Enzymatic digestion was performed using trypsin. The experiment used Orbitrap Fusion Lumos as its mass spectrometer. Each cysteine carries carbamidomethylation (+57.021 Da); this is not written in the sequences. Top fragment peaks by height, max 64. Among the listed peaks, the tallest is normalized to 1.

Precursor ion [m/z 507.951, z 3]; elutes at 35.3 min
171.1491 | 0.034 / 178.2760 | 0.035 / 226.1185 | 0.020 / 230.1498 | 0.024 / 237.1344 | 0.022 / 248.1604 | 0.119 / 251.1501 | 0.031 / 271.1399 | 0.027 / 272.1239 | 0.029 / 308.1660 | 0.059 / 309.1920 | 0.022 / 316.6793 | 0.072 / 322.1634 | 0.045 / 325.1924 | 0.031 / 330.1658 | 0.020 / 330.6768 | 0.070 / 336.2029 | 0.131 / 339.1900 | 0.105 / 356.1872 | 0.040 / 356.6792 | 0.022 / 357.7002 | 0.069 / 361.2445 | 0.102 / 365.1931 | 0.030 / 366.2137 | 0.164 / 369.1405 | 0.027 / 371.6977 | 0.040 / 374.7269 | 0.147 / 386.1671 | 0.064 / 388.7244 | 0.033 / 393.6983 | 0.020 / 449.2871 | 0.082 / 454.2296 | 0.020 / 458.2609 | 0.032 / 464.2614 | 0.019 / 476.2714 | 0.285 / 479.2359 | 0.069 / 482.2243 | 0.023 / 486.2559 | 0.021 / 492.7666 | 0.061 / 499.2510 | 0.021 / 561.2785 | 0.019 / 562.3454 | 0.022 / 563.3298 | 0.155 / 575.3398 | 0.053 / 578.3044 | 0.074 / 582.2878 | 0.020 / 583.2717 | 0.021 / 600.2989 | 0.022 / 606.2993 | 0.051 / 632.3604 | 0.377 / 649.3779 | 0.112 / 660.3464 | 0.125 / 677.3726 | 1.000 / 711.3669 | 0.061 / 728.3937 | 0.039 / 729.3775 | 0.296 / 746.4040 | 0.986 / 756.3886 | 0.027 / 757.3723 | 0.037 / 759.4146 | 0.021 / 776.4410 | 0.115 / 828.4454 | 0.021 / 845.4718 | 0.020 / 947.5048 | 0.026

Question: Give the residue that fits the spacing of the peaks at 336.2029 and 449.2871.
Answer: The interval measures 113.0842 and matches leucine or isoleucine (L/I), residue mass 113.0841.

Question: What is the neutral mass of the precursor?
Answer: The neutral mass is 1520.831 Da, from (m/z − 1.00728) × 3.

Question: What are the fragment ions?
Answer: a(2)+ = 171.1491, y(2)-H2O+ = 230.1498, int(VH) = 237.1344, y(2)+ = 248.1604, int(HL) = 251.1501, int(VNG) = 271.1399, int(GVD) = 272.1239, int(DLT) = 330.1658, b(6)-NH3++ = 330.6768, b(3)+ = 336.2029, b(6)++ = 339.1900, y(3)+ = 361.2445, y(7)-NH3++ = 365.1931, int(NGVD) = 386.1671, b(7)++ = 388.7244, b(4)+ = 449.2871, y(4)-H2O+ = 458.2609, int(VHLN) = 464.2614, y(4)+ = 476.2714, int(HLNN) = 479.2359, b(5)+ = 563.3298, y(5)+ = 575.3398, y(6)+ = 632.3604, a(6)+ = 649.3779, b(6)-NH3+ = 660.3464, b(6)+ = 677.3726, y(7)-H2O+ = 728.3937, y(7)-NH3+ = 729.3775, y(7)+ = 746.4040, b(7)-NH3+ = 759.4146, b(7)+ = 776.4410, y(8)-NH3+ = 828.4454, y(8)+ = 845.4718, b(9)+ = 947.5048

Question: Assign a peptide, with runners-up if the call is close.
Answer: VVHLNNVNGVDLTK
Estimated probability: 99%
Alternatives: none found

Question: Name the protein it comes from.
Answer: Cell division control protein 7 (CDC7, P06243), residues 250 to 263.

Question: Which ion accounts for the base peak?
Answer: The ion observed at m/z 677.3726 is b(6)+. It represents the first 6 residues (VVHLNN), charge 1+.